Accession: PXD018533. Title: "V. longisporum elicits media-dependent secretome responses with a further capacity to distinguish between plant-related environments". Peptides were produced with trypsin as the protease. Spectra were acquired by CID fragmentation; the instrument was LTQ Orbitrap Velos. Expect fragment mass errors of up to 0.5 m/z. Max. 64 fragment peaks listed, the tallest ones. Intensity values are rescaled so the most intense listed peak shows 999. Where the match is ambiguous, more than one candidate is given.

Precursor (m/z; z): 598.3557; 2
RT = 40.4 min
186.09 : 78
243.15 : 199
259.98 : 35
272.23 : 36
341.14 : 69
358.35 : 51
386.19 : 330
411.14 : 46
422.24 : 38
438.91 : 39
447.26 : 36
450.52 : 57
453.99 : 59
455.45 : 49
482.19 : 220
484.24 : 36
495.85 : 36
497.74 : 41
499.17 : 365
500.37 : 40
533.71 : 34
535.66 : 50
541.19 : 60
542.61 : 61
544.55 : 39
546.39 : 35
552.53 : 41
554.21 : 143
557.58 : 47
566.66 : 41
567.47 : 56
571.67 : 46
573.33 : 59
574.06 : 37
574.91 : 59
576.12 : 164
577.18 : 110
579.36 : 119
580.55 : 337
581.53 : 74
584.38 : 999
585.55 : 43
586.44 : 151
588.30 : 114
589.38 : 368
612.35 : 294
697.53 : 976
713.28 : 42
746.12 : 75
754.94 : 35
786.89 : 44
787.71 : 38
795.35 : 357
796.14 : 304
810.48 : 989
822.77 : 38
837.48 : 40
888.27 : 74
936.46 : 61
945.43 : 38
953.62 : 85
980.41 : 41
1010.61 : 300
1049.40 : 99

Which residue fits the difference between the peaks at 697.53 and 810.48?
With a residue mass of 113.08, leucine or isoleucine (L/I) matches the gap of 112.95.

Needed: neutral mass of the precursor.
1194.697 Da, from (m/z − 1.00728) × 2.

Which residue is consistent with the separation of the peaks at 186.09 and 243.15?
Difference 57.06, in line with glycine (G) (residue mass 57.02).

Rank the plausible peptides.
1. NAGE(+14.02)IIPQVIK, probability 0.90

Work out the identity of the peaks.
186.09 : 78 b2
243.15 : 199 b3
259.98 : 35 n/a
272.23 : 36 n/a
341.14 : 69 n/a
358.35 : 51 n/a
386.19 : 330 b4
411.14 : 46 n/a
422.24 : 38 n/a
438.91 : 39 n/a
447.26 : 36 n/a
450.52 : 57 n/a
453.99 : 59 n/a
455.45 : 49 n/a
482.19 : 220 b5-NH3
484.24 : 36 n/a
495.85 : 36 n/a
497.74 : 41 n/a
499.17 : 365 b5
500.37 : 40 b5 13C
533.71 : 34 n/a
535.66 : 50 n/a
541.19 : 60 n/a
542.61 : 61 n/a
544.55 : 39 n/a
546.39 : 35 n/a
552.53 : 41 n/a
554.21 : 143 n/a
557.58 : 47 n/a
566.66 : 41 n/a
567.47 : 56 n/a
571.67 : 46 n/a
573.33 : 59 n/a
574.06 : 37 n/a
574.91 : 59 n/a
576.12 : 164 n/a
577.18 : 110 n/a
579.36 : 119 n/a
580.55 : 337 n/a
581.53 : 74 n/a
584.38 : 999 y5
585.55 : 43 y5 13C
586.44 : 151 n/a
588.30 : 114 n/a
589.38 : 368 precursor-H2O²⁺
612.35 : 294 b6
697.53 : 976 y6
713.28 : 42 n/a
746.12 : 75 n/a
754.94 : 35 n/a
786.89 : 44 n/a
787.71 : 38 n/a
795.35 : 357 n/a
796.14 : 304 n/a
810.48 : 989 y7
822.77 : 38 n/a
837.48 : 40 b8
888.27 : 74 n/a
936.46 : 61 b9
945.43 : 38 n/a
953.62 : 85 y8
980.41 : 41 n/a
1010.61 : 300 y9
1049.40 : 99 n/a

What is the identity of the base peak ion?
mz=584.38; ion=y5; description=the last 5 residues (PQVIK), charge 1+

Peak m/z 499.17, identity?
The peak at m/z 499.17 is assigned to b5, which represents the first 5 residues (NAGEI), charge 1+.

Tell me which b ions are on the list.
b2, b3, b4, b5, b6, b8 and b9.

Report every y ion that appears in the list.
y5, y6, y7, y8 and y9.